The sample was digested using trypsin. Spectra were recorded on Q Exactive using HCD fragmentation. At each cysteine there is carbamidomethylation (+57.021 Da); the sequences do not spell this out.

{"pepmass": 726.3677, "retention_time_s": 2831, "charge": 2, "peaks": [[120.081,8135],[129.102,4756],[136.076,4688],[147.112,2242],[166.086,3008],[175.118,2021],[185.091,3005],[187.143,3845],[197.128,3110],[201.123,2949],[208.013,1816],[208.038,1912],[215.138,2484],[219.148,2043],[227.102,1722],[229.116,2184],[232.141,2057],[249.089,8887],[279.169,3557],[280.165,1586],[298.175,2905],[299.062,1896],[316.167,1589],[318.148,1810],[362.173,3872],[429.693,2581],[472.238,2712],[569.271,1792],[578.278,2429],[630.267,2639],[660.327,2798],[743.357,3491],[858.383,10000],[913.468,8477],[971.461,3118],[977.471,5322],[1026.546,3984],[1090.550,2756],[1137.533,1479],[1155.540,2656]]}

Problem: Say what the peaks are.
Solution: 175.118 -> y1 | 232.141 -> y2 | 660.327 -> y6 | 977.471 -> y9 | 1090.550 -> y10 | 249.089 -> b2 | 362.173 -> b3 | 913.468 -> y9-CH4SO | 185.091 -> b2-CH4SO | 298.175 -> b3-CH4SO | 318.148 -> int(GLM[Oxidation])

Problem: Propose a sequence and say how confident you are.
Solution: M[Oxidation]TLLGLM[Oxidation]GELEGR (confidence 0.99)